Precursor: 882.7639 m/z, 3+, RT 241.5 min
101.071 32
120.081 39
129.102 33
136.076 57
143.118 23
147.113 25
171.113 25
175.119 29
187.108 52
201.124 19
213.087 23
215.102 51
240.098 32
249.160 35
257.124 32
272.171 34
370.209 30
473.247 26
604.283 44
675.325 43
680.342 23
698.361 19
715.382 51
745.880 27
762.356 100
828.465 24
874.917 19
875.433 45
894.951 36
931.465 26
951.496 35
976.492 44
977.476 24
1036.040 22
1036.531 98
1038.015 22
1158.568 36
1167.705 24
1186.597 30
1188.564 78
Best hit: QQLPTFLQQMQNPDTLSAMSNPR isolated at M+1
Match probability: 90%
Modifications: none | Calculated monoisotopic mass: 2644.2738 Da | Bonds covered: 13 of 22 | From protein: Ubiquilin-1 (UBQLN1, Q9UMX0) | Neutral mass: 2645.270 Da (M+1 peak)
Matched peaks:
y1 175.119
y2 272.171
y4 473.247
y5 604.283
y6 675.325
y7 762.356
y8 875.433
y9 976.492
y11 1188.564
b2 257.124
b3 370.209
b6 715.382
b7 828.465
b2-NH3 240.098
b6-NH3 698.361
a1 101.071
LS internal 201.124
PD internal 213.087
immonium F 120.081

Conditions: The sample comes from Homo sapiens. The sample: material: cell line; strain: PEO1. Protein digestion was performed with trypsin. How were the ions fragmented? By HCD.